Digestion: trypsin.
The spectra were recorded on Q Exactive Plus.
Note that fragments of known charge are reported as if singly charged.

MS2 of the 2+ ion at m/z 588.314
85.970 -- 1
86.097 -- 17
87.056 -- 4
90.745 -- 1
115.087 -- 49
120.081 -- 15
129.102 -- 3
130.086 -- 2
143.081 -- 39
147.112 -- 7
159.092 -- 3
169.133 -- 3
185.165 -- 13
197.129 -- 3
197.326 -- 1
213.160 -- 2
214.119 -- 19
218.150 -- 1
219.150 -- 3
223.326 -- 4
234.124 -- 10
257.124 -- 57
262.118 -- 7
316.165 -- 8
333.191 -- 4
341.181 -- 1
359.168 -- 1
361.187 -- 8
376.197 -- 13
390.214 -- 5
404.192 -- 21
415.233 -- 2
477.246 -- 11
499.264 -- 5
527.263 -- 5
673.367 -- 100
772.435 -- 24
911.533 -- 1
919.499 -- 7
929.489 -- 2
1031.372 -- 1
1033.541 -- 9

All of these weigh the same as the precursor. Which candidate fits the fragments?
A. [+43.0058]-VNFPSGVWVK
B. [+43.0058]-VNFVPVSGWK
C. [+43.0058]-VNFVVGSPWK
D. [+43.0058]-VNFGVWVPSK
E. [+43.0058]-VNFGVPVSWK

The peptide is [+43.0058]-VNFVPVSGWK (B).

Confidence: high
Fragment annotation:
| m/z | ion |
|---|---|
| 147.112 | y1 |
| 333.191 | y2 |
| 390.214 | y3 |
| 477.246 | y4 |
| 673.367 | y6 |
| 772.435 | y7 |
| 919.499 | y8 |
| 1033.541 | y9 |
| 143.081 | b1 |
| 257.124 | b2 |
| 404.192 | b3 |
| 129.102 | y1-H2O |
| 130.086 | y1-NH3 |
| 316.165 | y2-NH3 |
| 115.087 | a1 |
| 376.197 | a3 |
| 169.133 | internal VP-CO |
| 197.129 | internal VP |
| 234.124 | internal NF-CO |
| 262.118 | internal NF |
| 341.181 | internal PVSG |
| 361.187 | internal NFV |
| 527.263 | internal PVSGW |
| 87.056 | immonium N |
| 120.081 | immonium F |
| 159.092 | immonium W |